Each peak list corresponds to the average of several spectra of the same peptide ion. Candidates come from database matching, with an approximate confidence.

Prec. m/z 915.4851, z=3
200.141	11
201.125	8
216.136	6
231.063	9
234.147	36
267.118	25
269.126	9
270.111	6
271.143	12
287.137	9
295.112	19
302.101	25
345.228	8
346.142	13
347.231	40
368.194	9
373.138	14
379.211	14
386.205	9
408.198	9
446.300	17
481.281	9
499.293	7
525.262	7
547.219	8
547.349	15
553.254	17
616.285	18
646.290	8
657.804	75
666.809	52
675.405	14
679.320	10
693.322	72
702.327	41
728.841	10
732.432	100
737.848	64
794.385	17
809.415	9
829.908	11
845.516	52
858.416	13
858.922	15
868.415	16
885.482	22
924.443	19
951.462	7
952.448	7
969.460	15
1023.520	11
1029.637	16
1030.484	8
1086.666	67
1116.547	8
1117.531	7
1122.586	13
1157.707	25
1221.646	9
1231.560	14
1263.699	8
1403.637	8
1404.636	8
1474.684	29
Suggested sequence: NPFH[Carbamidomethyl]PFATFDTAALAGLALGQTVLSK, probability 0.75; or [Carbamidomethyl]-NPFHPFATFDTAALAGLALGQTVLSK, probability 0.25
Protein match: Ribonuclease T (rnt, P30014); Location: 141-166
Interpreted peaks (best match): 234.147: y2, 347.231: y3, 446.300: y4, 547.349: y5, 675.405: y6, 732.432: y7, 845.516: y8, 1029.637: y10, 1086.666: y11, 1157.707: y12, 553.254: b4, 868.415: b7, 969.460: b8, 1231.560: b10, 616.285: b10^2+, 666.809: b11^2+, 1403.637: b12, 702.327: b12^2+, 1474.684: b13, 737.848: b13^2+, 794.385: b14^2+, 829.908: b15^2+, 858.416: b16^2+, 216.136: y2-H2O, 951.462: b8-H2O, 952.448: b8-NH3, 657.804: b11-H2O^2+, 693.322: b12-H2O^2+, 728.841: b13-H2O^2+, 525.262: a4, 201.125: internal TV, 269.126: internal GQT-H2O, 287.137: internal GQT, 386.205: internal GQTV, 679.320: internal PFATFD, 858.922: b16^2+ isotope, 1404.636: b12 isotope

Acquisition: The sample was prepared from Escherichia coli. Fragmentation | HCD.